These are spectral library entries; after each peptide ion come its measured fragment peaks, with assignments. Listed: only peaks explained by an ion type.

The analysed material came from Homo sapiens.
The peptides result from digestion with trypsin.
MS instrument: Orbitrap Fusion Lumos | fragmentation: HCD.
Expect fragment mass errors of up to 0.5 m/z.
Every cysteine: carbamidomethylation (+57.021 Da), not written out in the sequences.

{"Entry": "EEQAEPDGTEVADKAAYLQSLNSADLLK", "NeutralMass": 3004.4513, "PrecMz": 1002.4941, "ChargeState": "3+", "ms2": [[231.14, 7, "a2"], [241.09, 15, "b2-H2O"], [259.09, 7, "b2"], [369.14, 52, "b3-H2O"], [373.31, 8, "y3"], [387.17, 16, "b3"], [440.17, 18, "b4-H2O"], [458.15, 10, "b4"], [488.26, 6, "y4"], [559.36, 6, "y5"], [569.21, 7, "b5-H2O"], [587.19, 8, "b5"], [646.36, 5, "y6"], [760.38, 11, "y7"], [873.47, 6, "y8"], [960.58, 15, "y9 or y18 2+"], [1025.01, 5, "y19 2+"], [1071.61, 8, "y10-NH3"], [1072.60, 5, "y10-NH3 M+1"], [1088.59, 10, "y10"], [1089.57, 7, "y10 M+1"], [1104.41, 11, "y21 2+"], [1201.66, 26, "y11"], [1202.64, 14, "y11 M+1"], [1210.40, 100, "y23 2+"], [1274.84, 8, "y24 2+"], [1310.40, 11, "y25 2+"], [1364.67, 10, "y12"], [1435.73, 9, "y13"], [1436.75, 8, "y13 M+1"], [1506.81, 9, "y14"], [1507.80, 8, "y14 M+1"]]}
ID confidence: secure